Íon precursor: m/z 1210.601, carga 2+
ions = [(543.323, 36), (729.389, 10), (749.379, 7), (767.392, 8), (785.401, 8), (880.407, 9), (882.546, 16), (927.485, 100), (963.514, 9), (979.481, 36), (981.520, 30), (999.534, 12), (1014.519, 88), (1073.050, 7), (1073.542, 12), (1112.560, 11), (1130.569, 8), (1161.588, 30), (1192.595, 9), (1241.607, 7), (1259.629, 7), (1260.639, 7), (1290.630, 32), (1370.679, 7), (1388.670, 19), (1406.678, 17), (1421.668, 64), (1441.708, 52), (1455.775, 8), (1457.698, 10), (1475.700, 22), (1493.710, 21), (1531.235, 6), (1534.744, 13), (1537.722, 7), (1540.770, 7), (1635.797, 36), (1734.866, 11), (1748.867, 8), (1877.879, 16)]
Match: TSSPEALVTIMEFSPTGEPTGLR [99%]
Molecular formula: C105H170N26O37S
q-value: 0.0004
Observed mass: 2419.187 Da
Peaks accounted for: {"y5": 543.32, "y7": 729.39, "b8-H2O": 767.39, "b8": 785.40, "y9": 927.49, "b10-H2O": 981.52, "b10": 999.53, "y10": 1014.52, "y20²⁺": 1073.05, "y20²⁺ iso1": 1073.54, "b11-H2O": 1112.56, "b11": 1130.57, "y11": 1161.59, "b12-H2O": 1241.61, "b12": 1259.63, "b12 iso1": 1260.64, "y12": 1290.63, "b13-H2O": 1388.67, "b13": 1406.68, "y13": 1421.67, "b14-H2O": 1475.70, "b14": 1493.71, "y14": 1534.74, "y15": 1635.80, "y16": 1734.87, "b18": 1877.88}

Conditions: Proteolysis: trypsin. Instrument used: LTQ Orbitrap Velos. Fragmentation used: CID.